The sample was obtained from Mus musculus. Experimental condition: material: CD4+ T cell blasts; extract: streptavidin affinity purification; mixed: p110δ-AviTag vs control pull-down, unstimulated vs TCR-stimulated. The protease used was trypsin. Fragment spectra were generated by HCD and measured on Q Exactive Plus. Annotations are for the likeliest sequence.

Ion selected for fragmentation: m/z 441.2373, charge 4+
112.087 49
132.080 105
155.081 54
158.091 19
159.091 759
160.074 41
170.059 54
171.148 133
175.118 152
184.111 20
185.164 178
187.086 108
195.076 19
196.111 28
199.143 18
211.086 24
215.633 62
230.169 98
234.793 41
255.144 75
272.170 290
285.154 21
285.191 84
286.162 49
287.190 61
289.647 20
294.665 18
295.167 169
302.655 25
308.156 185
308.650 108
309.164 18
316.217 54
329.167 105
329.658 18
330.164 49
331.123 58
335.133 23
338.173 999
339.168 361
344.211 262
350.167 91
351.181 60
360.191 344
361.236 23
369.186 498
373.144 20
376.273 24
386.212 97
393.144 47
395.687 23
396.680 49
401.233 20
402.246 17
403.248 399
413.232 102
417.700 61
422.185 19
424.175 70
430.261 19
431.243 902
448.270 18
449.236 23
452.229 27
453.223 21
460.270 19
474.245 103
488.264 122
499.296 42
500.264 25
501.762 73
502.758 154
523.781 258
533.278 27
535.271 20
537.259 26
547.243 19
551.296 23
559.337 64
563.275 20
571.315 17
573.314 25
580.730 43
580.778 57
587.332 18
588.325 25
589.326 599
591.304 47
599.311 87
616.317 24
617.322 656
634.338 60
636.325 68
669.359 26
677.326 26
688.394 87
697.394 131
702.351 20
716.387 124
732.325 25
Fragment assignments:
ion	m/z
b3	431.243
imm W	159.091
b4	617.322
a4	589.326
y3-NH3	369.186
a3	403.248
y2	272.170
b2	344.211
y9^2	523.781
y1	175.118
VV-CO internal	171.148
y6	697.394
b5	716.387
y8^2	474.245
b3-H2O	413.232
cleaved tag	230.169
y3	386.212
VID[+21.9819] internal	350.167
b4-H2O	599.311
a5	688.394
y2-NH3	255.144
y7^2	417.700
b1	287.190
a2	316.217
imm R-NH3	112.087
y4	499.296
y10^2	573.314
VVID[+21.9819] internal	449.236
y1-NH3	158.091
VV internal	199.143
Possible sequences:
- [+229.1629]-GGSWVVIDPTINPR and a sodium ion in place of a proton (+21.982 Da), position not fixed by the fragments, 90%
Species: Mus musculus
Measured neutral mass: 1760.920 Da